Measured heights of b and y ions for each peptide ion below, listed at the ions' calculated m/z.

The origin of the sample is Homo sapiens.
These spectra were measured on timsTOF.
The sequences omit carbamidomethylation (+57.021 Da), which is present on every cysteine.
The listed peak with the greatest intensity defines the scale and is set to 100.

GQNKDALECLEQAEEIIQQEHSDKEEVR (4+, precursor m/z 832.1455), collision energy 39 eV
508.727 61 b9^2
614.289 59 b6
692.826 46 y11^2
693.820 100 b12^2
727.373 47 b7
729.338 50 b13^2
749.368 88 y12^2
775.394 46 y6
805.910 58 y13^2
856.416 40 b8
870.432 48 y14^2
934.953 30 y15^2
970.471 82 y16^2
971.465 52 b17^2
999.485 42 y8
1016.447 39 b9
1034.501 65 y17^2
1035.494 42 b18^2
1099.022 80 y18^2
1099.523 47 b19^2
1235.579 53 y20^2
1256.587 15 y10

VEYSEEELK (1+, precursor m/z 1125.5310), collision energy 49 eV
479.214 35 b4
608.256 66 b5
734.357 100 y6
737.299 72 b6
866.341 46 b7
897.420 40 y7
979.425 44 b8
1026.463 57 y8

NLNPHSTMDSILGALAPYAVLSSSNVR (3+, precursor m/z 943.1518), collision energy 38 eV
228.134 59 b2
332.164 77 b6^2
388.230 47 y3
431.243 55 y8^2
475.262 52 y4
549.238 58 b10^2
562.294 53 y5
596.820 78 y11^2
605.780 82 b11^2
632.338 100 y12^2
649.326 49 y6
662.322 85 b12^2
690.832 65 b13^2
726.351 85 b14^2
752.910 53 y15^2
762.410 68 y7
782.893 75 b15^2
818.412 40 b16^2
861.479 56 y8
866.938 50 b17^2
895.409 61 b8
932.516 49 y9
983.988 39 b19^2
1010.436 28 b9
1033.522 66 b20^2
1090.064 27 b21^2
1095.579 94 y10
1097.468 18 b10
1133.580 91 b22^2
1192.632 66 y11
1210.552 27 b11
1263.669 21 y12
1323.636 41 b12
1635.816 36 b16

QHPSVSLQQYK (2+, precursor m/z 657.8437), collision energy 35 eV
266.125 60 b2
438.235 45 y3
450.210 54 b4
566.293 58 y4
679.377 39 y5
766.409 68 y6
865.478 43 y7
1049.563 100 y9

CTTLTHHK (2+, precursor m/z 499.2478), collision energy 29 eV
262.086 72 b2
284.172 81 y2
363.133 90 b3
421.231 85 y3
522.278 79 y4
635.362 80 y5
736.410 100 y6
837.458 81 y7
851.383 86 b7

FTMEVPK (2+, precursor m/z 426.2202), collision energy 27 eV
244.166 47 y2
343.234 60 y3
472.277 13 y4
509.206 30 b4
603.317 100 y5
704.365 11 y6

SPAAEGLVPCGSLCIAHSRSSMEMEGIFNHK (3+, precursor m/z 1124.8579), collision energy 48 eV
456.209 94 b5
626.314 100 b7
725.383 58 b8
1067.485 99 y18^2
1124.027 88 y19^2
1126.520 88 b12
1324.595 97 y23^2
1374.130 24 y24^2

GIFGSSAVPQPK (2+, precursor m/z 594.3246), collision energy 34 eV
244.166 90 y2
372.224 34 y3
375.203 55 b4
469.277 100 y4
549.267 30 b6
568.345 70 y5
620.304 45 b7
639.382 28 y6
719.372 43 b8
726.414 54 y7
813.446 42 y8
870.468 62 y9
1017.536 19 y10

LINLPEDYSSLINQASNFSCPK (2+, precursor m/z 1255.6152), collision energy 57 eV
227.175 43 b2
244.166 19 y2
341.218 100 b3
404.196 44 y3
454.302 42 b4
491.228 30 y4
680.398 24 b6
795.425 21 b7
839.372 19 y7
910.409 55 y8
958.488 30 b8
1038.467 26 y9
1045.520 29 b9
1132.552 19 b10
1152.510 16 y10
1245.636 38 b11
1265.594 37 y11
1358.720 27 b12

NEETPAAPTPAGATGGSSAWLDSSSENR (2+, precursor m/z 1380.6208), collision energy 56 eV
289.162 25 y2
418.204 12 y3
505.237 53 y4
571.236 66 b5
642.273 70 b6
679.301 82 y6
713.310 82 b7
794.328 57 y7
907.412 58 y8
911.411 40 b9
1079.500 41 b11
1553.683 28 y15
1596.714 100 b18

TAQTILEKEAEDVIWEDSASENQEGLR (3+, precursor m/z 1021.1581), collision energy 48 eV
345.224 50 y3
474.267 8 y4
515.282 49 b5
602.326 100 y5
603.273 33 y11^2
716.369 40 y6
757.409 49 b7
760.834 48 y13^2
845.411 20 y7
932.443 40 y8
1003.480 33 y9
1014.547 18 b9
1085.584 24 b10
1205.539 28 y11
1214.626 17 b11
1329.653 29 b12
1330.638 6 y23^2

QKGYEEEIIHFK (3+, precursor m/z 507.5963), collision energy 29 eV
294.181 52 y2
431.240 81 y3
458.250 56 y7^2
544.324 65 y4
604.303 68 y9^2
606.288 39 b5
632.814 63 y10^2
657.408 41 y5
687.838 67 b11^2
696.862 54 y11^2
735.331 46 b6
786.451 100 y6
864.373 81 b7
915.493 54 y7
1044.536 56 y8
1264.621 45 y10